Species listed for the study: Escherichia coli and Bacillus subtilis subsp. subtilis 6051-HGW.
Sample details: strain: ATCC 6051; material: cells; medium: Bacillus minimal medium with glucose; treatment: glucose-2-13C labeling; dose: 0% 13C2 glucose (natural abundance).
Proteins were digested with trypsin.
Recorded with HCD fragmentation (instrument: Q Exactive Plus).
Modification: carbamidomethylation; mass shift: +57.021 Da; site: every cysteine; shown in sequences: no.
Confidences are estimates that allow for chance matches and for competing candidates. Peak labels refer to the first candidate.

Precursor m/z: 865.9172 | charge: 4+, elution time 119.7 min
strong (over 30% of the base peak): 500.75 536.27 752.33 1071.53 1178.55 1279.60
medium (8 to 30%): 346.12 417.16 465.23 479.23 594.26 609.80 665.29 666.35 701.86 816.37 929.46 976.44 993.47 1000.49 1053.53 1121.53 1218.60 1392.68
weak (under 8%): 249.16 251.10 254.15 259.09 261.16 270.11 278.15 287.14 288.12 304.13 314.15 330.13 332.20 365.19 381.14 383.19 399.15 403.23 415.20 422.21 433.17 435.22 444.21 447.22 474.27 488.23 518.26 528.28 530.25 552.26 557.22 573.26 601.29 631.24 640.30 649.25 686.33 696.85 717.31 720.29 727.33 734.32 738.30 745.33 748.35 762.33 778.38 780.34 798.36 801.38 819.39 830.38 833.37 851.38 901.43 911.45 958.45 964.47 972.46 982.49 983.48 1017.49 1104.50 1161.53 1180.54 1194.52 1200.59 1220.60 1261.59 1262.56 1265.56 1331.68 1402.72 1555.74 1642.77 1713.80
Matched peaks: y2 +MK = 278.15; y3 +S = 365.19; y4 +G = 422.21; y5 +G = 479.23; y6 +D = 594.26; y7 +A = 665.29; y8 +S = 752.33; y10 +QI = 993.47; y11 +Q = 1121.53; y12 +G = 1178.55; y13 +T = 1279.60; y13^2 = 640.30; y14 +I = 1392.68; y14^2 = 696.85; y15 +Y = 1555.74; y15^2 = 778.38; y16 +S = 1642.77; y17 +A = 1713.80; b5 = 444.21; b6 +E = 573.26; b9 +TAA = 816.37; b10 +L = 929.46; b11 +A = 1000.49; b12 +A = 1071.53; b13 +F = 1218.60; b14 +L = 1331.68; b15 +A = 1402.72; y10-17 = 976.44; y10-18^2 = 488.23; y11-17 = 1104.50; y11-18^2 = 552.26; y12-17 = 1161.53; y13-18 = 1261.59; y13-17 = 1262.56; b8-18 = 727.33; b9-18 = 798.36; b10-18 = 911.45; b11-18 = 982.49; b12-18 = 1053.53; b13-18 = 1200.59; int(SY) = 251.10; int(EE) = 259.09; int(FL) = 261.16; int(SAE-18) = 270.11; int(TGQ) = 287.14; int(SAE) = 288.12; int(GQQ) = 314.15; int(AEE) = 330.13; int(AFL) = 332.20; int(SEE) = 346.12; int(LAAF) = 403.23; int(SAEE) = 417.16; int(ASYI) = 435.22; int(SYIT) = 465.23
Peptide call: VGSAEETAALAAFLASEEASYITGQQISADGGSMK
Match confidence: very strong, 99%
Calculated monoisotopic mass: 3459.6352 Da | Mass error: +1.3 ppm | Observed mass: 3459.640 Da